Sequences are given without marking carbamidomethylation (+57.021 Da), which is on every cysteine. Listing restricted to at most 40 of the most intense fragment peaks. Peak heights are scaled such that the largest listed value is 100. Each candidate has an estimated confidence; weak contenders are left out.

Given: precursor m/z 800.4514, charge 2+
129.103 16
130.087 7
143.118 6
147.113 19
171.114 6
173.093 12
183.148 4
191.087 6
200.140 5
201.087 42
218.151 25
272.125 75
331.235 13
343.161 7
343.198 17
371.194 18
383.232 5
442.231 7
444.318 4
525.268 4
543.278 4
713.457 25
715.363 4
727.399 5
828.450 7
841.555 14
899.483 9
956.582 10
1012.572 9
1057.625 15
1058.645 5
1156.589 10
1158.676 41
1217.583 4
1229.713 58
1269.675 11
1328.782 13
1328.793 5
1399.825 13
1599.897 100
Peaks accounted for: y1 at 147.113 | y2 at 218.151 | y3 at 331.235 | y4 at 444.318 | y7 at 713.457 | y8 at 841.555 | y9 at 956.582 | y10 at 1057.625 | y11 at 1158.676 | y12 at 1229.713 | y13 at 1328.782 | y14 at 1399.825 | b2 at 201.087 | b3 at 272.125 | b4 at 371.194 | b5 at 442.231 | b6 at 543.278 | b12 at 1156.589 | b13 at 1269.675 | b15^2+ at 727.399 | y1-H2O at 129.103 | y1-NH3 at 130.087 | y2-H2O at 200.140 | b6-H2O at 525.268 | a2 at 173.093 | a4 at 343.198 | prec at 1599.897 | internal-AV-CO at 143.118 | internal-AV at 171.114 | internal-PTAI at 383.232
Suggested sequence: AEAVATTDKPTAIIAK
Est. probability: 99%
Next best: none
Chemical formula: C70H122N18O24; Mass error: +0.2 ppm; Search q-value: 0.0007; Organism: Streptomyces rimosus; Order not fixed by the main ion series: A1-E2, P10-A12

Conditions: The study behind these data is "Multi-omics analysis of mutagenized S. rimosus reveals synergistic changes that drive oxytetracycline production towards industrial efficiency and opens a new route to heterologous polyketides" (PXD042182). Sampled organism(s): Streptomyces rimosus subsp. rimosus. Sample conditions: material: cells. Digestion of the proteins employed trypsin. Mass spectrometer used: Q Exactive HF. Where isotope peaks gave a fragment's charge, it was converted to its singly charged m/z.